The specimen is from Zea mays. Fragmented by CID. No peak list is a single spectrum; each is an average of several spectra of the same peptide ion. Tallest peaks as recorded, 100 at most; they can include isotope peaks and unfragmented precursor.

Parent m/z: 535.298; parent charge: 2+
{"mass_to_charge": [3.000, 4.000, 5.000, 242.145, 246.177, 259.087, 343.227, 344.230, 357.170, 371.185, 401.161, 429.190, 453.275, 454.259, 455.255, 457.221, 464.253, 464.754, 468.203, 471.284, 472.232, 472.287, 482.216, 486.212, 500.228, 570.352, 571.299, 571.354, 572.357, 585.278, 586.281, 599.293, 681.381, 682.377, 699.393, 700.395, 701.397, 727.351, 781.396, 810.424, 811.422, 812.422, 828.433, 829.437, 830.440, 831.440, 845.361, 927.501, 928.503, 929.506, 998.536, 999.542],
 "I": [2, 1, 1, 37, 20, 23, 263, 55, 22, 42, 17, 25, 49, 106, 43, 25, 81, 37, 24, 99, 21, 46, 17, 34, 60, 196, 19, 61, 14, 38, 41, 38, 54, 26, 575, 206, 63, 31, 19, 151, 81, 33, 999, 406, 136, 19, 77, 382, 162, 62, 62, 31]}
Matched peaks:
b3: 242.145
y2: 246.177
EE internal: 259.087
y3: 343.227
y3+i: 344.230
EVQ internal: 357.170
b4: 371.185
AVEE internal: 429.190
y4-18: 453.275
y4-17: 454.259
y4-17+i: 455.255
VEEV internal: 457.221
y8^2: 464.253
y8^2+i: 464.754
y4: 471.284
a5: 472.232
y4+i: 472.287
b5-18: 482.216
EEVQ internal: 486.212
b5: 500.228
y5: 570.352
a6: 571.299
y5+i: 571.354
y5+2i: 572.357
b6: 599.293
y6-18: 681.381
y6-18+i: 682.377
y6: 699.393
y6+i: 700.395
y6+2i: 701.397
b7: 727.351
y7-18: 810.424
y7-18+i: 811.422
y7-18+2i: 812.422
y7: 828.433
y7+i: 829.437
y7+2i: 830.440
y7+3i: 831.440
y8: 927.501
y8+i: 928.503
y8+2i: 929.506
y9: 998.536
y9+i: 999.542
Best match: AAVEEVQPVK [confident]
Theoretical neutral mass: 1068.5815 Da; Residues the ladder does not order: V9-K10